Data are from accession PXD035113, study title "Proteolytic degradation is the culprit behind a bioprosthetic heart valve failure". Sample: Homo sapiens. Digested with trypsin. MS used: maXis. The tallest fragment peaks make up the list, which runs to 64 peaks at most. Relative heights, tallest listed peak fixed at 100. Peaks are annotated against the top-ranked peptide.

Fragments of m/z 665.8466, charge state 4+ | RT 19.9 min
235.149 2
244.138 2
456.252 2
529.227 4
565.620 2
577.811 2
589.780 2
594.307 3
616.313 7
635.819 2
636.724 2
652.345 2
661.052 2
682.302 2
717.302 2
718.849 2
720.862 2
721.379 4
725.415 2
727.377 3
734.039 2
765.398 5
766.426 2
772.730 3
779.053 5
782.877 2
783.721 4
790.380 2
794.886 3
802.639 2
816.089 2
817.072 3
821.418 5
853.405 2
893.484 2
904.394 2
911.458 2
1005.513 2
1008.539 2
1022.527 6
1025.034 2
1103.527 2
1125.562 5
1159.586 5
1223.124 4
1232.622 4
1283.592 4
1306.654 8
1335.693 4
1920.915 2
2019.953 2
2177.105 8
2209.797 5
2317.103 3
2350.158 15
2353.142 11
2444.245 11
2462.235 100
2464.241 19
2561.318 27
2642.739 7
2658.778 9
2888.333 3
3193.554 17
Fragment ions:
893.484  y7
1022.527  y8
1159.586  y9
1306.654  y10
782.877  y12++
1025.034  y16++
2177.105  y17
783.721  y19+++
2462.235  y20
821.418  y20+++
616.313  y20++++
2561.318  y21
2444.245  y20-H2O
Peptide call: VVLGDQDLKKEEFHEQSFRVEK - probable
Mods: none | Molecular formula: C118H186N32O38 | Error: -1.2 ppm | Explained intensity: 49% | Bond coverage: 10 of 21 | Source protein: Factor VII-activating protease (HABP2, Q14520) | Order not fixed by the main ion series: G4-D5, D7-K10, Q16-K22